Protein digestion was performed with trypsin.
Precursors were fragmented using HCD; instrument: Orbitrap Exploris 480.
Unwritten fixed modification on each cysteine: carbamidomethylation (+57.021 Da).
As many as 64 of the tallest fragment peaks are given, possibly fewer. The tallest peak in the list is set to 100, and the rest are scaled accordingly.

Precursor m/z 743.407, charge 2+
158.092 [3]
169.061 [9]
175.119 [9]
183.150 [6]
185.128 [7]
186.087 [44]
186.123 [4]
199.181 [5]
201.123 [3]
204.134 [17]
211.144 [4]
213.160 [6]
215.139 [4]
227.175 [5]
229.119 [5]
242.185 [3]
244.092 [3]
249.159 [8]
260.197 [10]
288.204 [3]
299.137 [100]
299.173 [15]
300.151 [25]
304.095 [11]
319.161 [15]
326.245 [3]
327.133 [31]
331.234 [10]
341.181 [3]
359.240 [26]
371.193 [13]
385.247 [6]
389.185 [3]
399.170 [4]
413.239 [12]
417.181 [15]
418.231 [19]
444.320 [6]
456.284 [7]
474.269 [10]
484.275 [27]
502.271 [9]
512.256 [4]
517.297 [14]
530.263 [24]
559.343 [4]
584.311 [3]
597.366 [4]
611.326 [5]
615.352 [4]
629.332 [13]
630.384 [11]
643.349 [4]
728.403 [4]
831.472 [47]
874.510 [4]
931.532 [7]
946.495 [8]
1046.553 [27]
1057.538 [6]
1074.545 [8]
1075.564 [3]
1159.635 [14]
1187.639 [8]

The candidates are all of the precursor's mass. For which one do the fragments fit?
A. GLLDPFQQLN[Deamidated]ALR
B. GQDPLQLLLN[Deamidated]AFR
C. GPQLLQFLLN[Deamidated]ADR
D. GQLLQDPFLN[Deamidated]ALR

Candidate D.

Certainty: confident, 99%
Identified fragments: 158.092: a2, 169.061: b2-17, 175.119: y1, 186.087: b2, 288.204: y2, 299.173: b3, 359.240: y3, 413.239: internal LN[Deamidated]AL, 474.269: y4, 831.472: y7, 946.495: y8, 1057.538: y9-17, 1074.545: y9, 1187.639: y10